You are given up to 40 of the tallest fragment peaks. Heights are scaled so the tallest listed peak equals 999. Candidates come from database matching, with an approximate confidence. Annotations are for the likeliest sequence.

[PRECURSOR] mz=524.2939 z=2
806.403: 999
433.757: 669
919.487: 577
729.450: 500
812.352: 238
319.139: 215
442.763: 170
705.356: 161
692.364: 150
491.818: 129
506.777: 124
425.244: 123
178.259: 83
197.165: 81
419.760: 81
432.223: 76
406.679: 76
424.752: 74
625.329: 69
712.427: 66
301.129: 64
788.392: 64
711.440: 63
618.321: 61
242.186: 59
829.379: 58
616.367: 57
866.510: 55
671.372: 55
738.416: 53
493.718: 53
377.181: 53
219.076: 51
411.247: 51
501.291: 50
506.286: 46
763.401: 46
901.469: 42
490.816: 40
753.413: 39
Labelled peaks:
- y2 +HY, 319.139
- y3 +L, 432.223
- y5 +SV, 618.321
- y6 +S, 705.356
- y7 +T, 806.403
- y8 +I, 919.487
- b2 +KI, 242.186
- b6, 616.367
- b7 +L, 729.450
- b8 +H, 866.510
- b8(2+), 433.757
- y2-18, 301.129
- y7-18, 788.392
- y8-18, 901.469
- b7-18, 711.440
- b7-17, 712.427
- b8-18(2+), 424.752
- b8-17(2+), 425.244
Match: KITSSVLHY
Probability: 0.99
Modifications: none
Chemical formula: C48H78N12O14
Calculated monoisotopic mass: 1046.5760 Da
Error: -2.7 ppm
Intensity explained: 69%
Protein: Receptor-type tyrosine-protein phosphatase gamma (PTPRG, P23470)
Residues: 15-23
Observed mass: 1046.573 Da

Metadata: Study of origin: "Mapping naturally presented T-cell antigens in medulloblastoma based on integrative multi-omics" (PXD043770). The sample was sourced from Homo sapiens. Experimental condition: material: brain tumor tissue; clinical group: medulloblastoma; extract: HLA class I immunoprecipitation (W6/32). The analysis was done without digesting the sample with a protease. Fragmentation: CID; instrument: Orbitrap Fusion Lumos.